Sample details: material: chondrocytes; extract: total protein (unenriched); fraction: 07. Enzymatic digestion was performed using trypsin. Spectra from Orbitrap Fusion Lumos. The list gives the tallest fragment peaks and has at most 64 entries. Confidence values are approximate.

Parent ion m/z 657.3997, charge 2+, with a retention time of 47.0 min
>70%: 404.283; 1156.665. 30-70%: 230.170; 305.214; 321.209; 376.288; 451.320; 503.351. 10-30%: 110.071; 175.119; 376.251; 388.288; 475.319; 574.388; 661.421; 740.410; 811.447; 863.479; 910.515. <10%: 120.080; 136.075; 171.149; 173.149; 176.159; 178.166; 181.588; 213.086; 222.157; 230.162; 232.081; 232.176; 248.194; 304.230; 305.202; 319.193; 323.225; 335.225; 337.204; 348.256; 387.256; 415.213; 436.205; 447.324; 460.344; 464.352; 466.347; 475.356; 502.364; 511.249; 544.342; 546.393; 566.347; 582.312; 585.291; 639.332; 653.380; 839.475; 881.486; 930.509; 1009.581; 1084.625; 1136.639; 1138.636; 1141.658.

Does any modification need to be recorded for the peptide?
Yes. On the peptide: a TMTpro tag on the N-terminus and a TMTpro tag on K7.

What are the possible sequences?
[+304.2071]-VVASSDK[+304.2071], probability 99%

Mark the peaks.
y1+	451.320
y2+	566.347
y3+	653.380
y4+	740.410
y5+	811.447
y6+	910.515
b1+	404.283
b2+	503.351
b3+	574.388
b4+	661.421
b6+	863.479
a1+	376.288
a2+	475.356
a3+	546.393
intact tag	305.214